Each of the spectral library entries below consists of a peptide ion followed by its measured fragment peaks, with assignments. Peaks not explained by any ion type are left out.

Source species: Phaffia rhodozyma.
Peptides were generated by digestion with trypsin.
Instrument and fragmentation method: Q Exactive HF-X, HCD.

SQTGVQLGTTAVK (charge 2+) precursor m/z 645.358
129.102|146 y1-H2O
130.086|109 y1-NH3
147.113|196 y1
198.087|97 b2-H2O
199.071|160 b2-NH3
216.098|999 b2
246.181|97 y2
258.144|87 internal TGV
317.145|178 b3
356.156|136 b4-H2O
386.202|94 internal QTGV
576.334|429 y6
689.419|347 y7
800.451|265 y8-NH3
817.477|463 y8
916.547|139 y9
973.567|526 y10
1074.615|694 y11
Certainty: firm, 99%

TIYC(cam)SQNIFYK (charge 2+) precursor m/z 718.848
120.081|51 imm. F
129.102|48 y1-H2O
130.086|43 y1-NH3
136.076|299 imm. Y
147.113|102 y1
187.144|999 a2
215.139|299 b2
296.106|45 internal YC(cam)-CO
310.176|96 y2
324.101|93 internal YC(cam)
330.140|25 internal SQN
378.202|31 b3
443.225|33 internal SQNI
457.244|149 y3
490.171|25 internal C(cam)SQN
530.249|27 y8++
570.329|47 y4
684.371|58 y5
812.430|37 y6
899.461|222 y7
1059.492|139 y8
1222.555|210 y9
Certainty: firm, 99%